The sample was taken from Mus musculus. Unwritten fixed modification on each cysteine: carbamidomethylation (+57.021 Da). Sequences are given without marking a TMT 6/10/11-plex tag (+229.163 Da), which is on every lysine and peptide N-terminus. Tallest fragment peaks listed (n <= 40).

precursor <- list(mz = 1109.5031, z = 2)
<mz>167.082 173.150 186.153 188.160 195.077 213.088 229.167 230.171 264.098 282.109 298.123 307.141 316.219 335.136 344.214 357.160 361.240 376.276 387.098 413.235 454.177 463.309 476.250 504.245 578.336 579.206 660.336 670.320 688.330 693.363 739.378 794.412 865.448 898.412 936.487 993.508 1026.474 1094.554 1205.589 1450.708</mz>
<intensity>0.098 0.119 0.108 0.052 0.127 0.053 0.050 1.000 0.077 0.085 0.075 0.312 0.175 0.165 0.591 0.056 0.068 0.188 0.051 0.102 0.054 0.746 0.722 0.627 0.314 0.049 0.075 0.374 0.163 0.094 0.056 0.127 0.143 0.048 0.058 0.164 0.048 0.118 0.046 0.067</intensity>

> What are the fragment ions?
376.276: y1 +K, 463.309: y2 +S, 578.336: y3 +D, 693.363: y4 +D, 794.412: y5 +T, 865.448: y6 +A, 936.487: y7 +A, 993.508: y8 +G, 1094.554: y9 +T, 1450.708: y12 +PMQ, 344.214: b1 +N, 504.245: b2 +C, 1205.589: y10-NH3, 670.320: b4-H3PO4, 898.412: b6-H3PO4, 1026.474: b7-H3PO4, 316.219: a1, 476.250: a2, 357.160: int PMQ, 230.171: cleaved tag

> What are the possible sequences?
1) NCPS[Phospho]PMQTGAATDDSK (99%)

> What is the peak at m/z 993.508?
The m/z 993.508 peak is y8, meaning the last 8 residues (GAATDDSK), charge 1+.

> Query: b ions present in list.
b1 and b2.

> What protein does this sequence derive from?
ELAV-like protein 4 (Elavl4, Q61701), residues 35 to 50.